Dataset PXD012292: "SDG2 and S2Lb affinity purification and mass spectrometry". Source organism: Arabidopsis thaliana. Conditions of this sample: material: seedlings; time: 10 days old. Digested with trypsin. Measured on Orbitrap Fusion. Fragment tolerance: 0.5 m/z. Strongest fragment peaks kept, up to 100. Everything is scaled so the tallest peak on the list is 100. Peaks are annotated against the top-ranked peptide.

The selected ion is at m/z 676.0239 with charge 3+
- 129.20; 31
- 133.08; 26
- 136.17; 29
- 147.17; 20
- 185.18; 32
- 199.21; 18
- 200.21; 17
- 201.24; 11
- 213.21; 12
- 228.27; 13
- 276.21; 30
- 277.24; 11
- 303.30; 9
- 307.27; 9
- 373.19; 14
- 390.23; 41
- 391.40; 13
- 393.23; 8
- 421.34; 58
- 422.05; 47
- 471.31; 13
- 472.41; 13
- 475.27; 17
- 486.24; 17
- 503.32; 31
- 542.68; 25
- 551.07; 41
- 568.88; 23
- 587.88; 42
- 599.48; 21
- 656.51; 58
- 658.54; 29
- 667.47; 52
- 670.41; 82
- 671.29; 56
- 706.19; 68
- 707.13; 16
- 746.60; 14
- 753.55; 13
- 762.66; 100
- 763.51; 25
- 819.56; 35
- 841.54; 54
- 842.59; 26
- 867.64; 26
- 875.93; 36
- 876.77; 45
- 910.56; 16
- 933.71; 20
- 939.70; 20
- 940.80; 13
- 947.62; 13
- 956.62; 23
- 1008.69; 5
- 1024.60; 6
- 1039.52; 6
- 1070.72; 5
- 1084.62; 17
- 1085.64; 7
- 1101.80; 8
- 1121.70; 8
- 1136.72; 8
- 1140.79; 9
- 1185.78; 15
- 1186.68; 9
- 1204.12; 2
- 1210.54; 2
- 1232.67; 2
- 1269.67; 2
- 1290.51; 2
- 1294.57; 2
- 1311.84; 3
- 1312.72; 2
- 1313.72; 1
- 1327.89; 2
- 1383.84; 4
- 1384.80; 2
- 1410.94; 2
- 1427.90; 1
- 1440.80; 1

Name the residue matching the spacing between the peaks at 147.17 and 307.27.
Gap 160.10: cysteine (C) with carbamidomethylation, residue mass 160.03.

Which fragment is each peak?
y1 +K (147.17), y2 +C(+57.02) (307.27), y7 (841.54), y7^2 (421.34), y8 +D (956.62), y9 +K (1084.62), y10^2 +L (599.48), y11 +N (1311.84), y11^2 (656.51), y12 +V (1410.94), y12^2 (706.19), y12^3 (471.31), y13^2 +L (762.66), y15^2 +NL (875.93), y16^2 +D (933.71), b2 +C(+57.02)D (276.21), b3 +N (390.23), b4 +L (503.32), b9 (1070.72), b10 +D (1185.78), y1-H2O (129.20), y13-H2O^2 (753.55), b4-NH3 (486.24), b13-H2O^2 (746.60), a1 (133.08), a4 (475.27), b3-NH3 or y6^2 (373.19), p-H2O^3 (670.41), b3 M+1 (391.40), y7 M+1 (842.59), y9 M+1 (1085.64), b10 M+1 (1186.68), y11 M+1 (1312.72)

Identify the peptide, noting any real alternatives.
* C(+57.02)DNLLVNLKDPARPIC(+57.02)K - 99%

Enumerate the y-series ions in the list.
y1, y2, y7, y8, y9, y10, y11, y12, y13, y15 and y16.

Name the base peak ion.
m/z 762.66 is due to y13^2, that is, the last 13 residues (LVNLKDPARPICK), charge 2+.

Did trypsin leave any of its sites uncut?
1 skipped, after K9.

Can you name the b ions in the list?
b2, b3, b4, b9 and b10.